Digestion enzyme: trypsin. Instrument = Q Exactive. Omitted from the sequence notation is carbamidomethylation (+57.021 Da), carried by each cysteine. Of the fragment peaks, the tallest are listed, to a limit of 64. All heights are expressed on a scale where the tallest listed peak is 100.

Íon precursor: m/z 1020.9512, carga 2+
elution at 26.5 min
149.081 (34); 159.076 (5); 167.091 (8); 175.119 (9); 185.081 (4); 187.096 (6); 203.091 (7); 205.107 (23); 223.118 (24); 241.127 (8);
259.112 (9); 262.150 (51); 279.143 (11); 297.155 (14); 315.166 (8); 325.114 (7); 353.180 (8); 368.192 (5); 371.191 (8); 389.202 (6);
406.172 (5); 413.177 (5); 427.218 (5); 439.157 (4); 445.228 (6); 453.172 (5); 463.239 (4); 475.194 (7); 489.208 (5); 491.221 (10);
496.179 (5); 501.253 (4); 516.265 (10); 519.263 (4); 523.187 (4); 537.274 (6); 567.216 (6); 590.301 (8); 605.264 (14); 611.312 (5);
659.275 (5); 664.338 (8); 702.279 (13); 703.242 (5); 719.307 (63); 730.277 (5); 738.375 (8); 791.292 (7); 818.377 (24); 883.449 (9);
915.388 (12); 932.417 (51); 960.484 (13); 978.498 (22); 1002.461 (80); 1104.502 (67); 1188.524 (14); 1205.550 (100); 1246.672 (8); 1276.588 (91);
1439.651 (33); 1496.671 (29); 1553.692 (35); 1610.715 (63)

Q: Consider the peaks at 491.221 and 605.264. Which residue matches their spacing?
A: The match is asparagine (N): gap 114.043, residue mass 114.043.

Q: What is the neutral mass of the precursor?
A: Evaluating 2 × (m/z − 1.00728) gives 2039.888 Da.

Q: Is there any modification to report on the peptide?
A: Nope.

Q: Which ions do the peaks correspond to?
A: 159.076 b2 | 175.119 y1 | 262.150 y2 | 413.177 b5-H2O | 491.221 y4 | 605.264 y5 | 702.279 y6-NH3 | 719.307 y6 | 818.377 y7 | 915.388 y8-NH3 | 932.417 y8 | 1104.502 y10 | 1188.524 y11-NH3 | 1205.550 y11 | 1276.588 y12 | 1439.651 y13 | 1496.671 y14 | 1553.692 y15 | 1610.715 y16

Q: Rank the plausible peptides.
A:
1. ASNGTGGGYATTANVNNNDSR (99%)

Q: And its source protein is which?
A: FRIGIDA-like protein (LOC112278108, A0A2K1ICL8, Physcomitrium patens), residues 591 to 611.